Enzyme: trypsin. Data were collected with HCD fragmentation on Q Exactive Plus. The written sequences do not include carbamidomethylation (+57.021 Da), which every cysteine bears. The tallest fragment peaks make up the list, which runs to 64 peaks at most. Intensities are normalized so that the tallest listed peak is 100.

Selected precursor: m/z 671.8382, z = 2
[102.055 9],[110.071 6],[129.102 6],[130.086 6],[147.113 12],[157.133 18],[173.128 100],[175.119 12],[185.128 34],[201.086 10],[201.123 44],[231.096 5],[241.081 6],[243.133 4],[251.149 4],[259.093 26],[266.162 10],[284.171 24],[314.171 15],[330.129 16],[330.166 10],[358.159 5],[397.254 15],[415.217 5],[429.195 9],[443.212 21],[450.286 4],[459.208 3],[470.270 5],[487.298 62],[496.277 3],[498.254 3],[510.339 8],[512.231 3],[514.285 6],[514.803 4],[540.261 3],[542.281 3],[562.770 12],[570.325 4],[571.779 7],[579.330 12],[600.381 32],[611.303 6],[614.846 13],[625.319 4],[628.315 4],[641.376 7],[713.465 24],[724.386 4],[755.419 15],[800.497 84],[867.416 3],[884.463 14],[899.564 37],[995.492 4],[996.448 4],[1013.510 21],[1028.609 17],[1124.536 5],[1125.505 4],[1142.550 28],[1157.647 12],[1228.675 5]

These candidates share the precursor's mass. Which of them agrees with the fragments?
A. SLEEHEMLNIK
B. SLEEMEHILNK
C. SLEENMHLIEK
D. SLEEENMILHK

Answer D: SLEEENMILHK.

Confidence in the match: 0.99
Peak assignments: 102.06: immonium E, 110.07: immonium H, 129.10: y1-H2O, 130.09: y1-NH3, 147.11: y1, 173.13: a2, 201.12: b2, 266.16: y2-H2O, 284.17: y2, 330.17: b3, 397.25: y3, 459.21: b4, 498.25: y8-H2O(2+), 510.34: y4, 562.77: y9-H2O(2+), 571.78: y9(2+), 628.32: y10(2+), 641.38: y5, 755.42: y6, 884.46: y7, 995.49: y8-H2O, 1013.51: y8, 1124.54: y9-H2O, 1142.55: y9
Probably co-isolated: IAEEVSIIPSKR, 2+, precursor 671.39. Ions: 175.12: y1, 185.13: b2, 314.17: b3, 443.21: b4, 487.30: y4, 542.28: b5, 600.38: y5, 713.47: y6, 800.50: y7, 899.56: y8, 1028.61: y9, 1157.65: y10